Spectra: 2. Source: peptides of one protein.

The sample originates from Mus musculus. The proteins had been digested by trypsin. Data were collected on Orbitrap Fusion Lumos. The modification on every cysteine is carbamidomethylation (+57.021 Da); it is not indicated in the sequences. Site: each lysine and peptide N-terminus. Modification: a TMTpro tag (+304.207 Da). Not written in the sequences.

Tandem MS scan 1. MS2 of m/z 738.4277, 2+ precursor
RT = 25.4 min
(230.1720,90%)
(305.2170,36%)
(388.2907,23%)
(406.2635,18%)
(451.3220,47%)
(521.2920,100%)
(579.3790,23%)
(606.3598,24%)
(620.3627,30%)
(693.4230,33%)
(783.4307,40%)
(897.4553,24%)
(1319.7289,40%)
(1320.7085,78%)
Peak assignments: 451.3220 is y1 +K, 579.3790 is y2 +Q, 693.4230 is y3 +N, 406.2635 is b1 +T, 521.2920 is b2 +D, 620.3627 is b3 +V, 783.4307 is b4 +Y, 897.4553 is b5 +N, 305.2170 is tag ion
Likeliest peptide: TDVYNQK
Chance of being right: 99%
Lower-ranked matches: n/a

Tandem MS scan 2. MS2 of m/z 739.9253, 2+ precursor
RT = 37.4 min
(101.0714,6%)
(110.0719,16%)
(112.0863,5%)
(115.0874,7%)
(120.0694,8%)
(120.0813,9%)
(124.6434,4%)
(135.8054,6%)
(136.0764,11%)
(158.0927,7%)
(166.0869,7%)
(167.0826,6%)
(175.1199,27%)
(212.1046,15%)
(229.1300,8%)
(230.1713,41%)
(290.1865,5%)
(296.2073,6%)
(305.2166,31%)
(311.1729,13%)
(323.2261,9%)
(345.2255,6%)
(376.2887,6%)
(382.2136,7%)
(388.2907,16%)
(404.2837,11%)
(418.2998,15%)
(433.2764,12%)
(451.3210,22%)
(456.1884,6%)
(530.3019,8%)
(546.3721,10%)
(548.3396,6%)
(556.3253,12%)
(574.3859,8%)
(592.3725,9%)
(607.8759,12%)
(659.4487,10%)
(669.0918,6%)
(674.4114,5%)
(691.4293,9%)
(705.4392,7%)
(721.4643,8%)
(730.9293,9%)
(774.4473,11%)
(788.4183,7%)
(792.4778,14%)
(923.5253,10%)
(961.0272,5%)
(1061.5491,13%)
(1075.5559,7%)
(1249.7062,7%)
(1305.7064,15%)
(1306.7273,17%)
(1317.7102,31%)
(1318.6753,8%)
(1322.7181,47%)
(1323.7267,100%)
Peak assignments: 175.1199 is y1 +R, 345.2255 is y3 +VA, 556.3253 is y5 +PN, 788.4183 is y7 +TM, 1061.5491 is y10 +SSV, 418.2998 is b1 +L, 592.3725 is b3 +SS, 691.4293 is b4 +V, 792.4778 is b5 +T, 923.5253 is b6 +M, 158.0927 is y1-NH3, 229.1300 is y2-NH3, 730.9293 is prec-H2O++, 112.0863 is immonium R-NH3, 305.2166 is tag ion
Likeliest peptide: LSSVTMPNVAR
Chance of being right: 99%
Lower-ranked matches: n/a

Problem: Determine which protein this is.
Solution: Teneurin-4 (Tenm4, Q3UHK6).